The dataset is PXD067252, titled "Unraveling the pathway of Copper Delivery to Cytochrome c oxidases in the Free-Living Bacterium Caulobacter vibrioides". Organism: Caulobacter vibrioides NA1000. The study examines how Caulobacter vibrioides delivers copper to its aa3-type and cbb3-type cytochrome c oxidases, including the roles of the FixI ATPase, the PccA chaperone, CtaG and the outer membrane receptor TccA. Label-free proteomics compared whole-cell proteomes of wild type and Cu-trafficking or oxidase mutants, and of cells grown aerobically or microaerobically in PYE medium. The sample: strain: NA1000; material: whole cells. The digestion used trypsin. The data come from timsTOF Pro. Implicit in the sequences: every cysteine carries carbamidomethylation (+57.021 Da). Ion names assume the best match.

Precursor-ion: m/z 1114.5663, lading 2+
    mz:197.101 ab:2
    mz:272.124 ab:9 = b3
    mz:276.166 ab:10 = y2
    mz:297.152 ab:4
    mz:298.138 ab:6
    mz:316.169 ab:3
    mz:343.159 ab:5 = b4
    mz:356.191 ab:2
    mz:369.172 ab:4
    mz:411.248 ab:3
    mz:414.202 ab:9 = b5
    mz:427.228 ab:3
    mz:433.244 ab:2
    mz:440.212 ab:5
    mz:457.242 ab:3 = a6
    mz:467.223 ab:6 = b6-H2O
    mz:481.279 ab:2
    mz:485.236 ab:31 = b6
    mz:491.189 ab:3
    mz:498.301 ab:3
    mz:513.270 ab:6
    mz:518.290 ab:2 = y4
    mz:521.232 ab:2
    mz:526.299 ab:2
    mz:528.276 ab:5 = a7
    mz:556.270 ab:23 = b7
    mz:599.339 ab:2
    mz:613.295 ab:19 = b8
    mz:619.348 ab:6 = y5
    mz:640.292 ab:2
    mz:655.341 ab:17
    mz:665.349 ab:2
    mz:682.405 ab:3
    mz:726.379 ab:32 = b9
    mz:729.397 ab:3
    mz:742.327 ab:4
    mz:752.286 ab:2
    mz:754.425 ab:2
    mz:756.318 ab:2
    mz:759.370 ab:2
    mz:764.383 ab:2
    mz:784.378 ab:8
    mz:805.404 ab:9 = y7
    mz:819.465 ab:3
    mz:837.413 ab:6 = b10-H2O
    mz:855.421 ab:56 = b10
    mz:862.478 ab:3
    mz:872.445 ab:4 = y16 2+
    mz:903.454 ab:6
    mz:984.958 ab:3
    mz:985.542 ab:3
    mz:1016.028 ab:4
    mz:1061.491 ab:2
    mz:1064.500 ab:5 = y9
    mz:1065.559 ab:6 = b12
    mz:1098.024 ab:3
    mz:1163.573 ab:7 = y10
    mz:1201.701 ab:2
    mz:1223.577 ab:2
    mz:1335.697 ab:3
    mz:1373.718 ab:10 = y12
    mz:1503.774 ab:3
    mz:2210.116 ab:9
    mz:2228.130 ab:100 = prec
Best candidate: AEAAAAAGLEPIVCVGETLETR - high
Mods: only the fixed ones; Molecular formula: C94H158N26O34S; Theoretical neutral mass: 2227.1154 Da; Precursor mass error: +1.2 ppm; Intensity explained: 71%; Protein's organism: Caulobacter vibrioides; Measured neutral mass: 2227.118 Da; Stretches of unproven order: A1-A3, P11-I12, C14-V15, G16-E17, L19-E20, T21-R22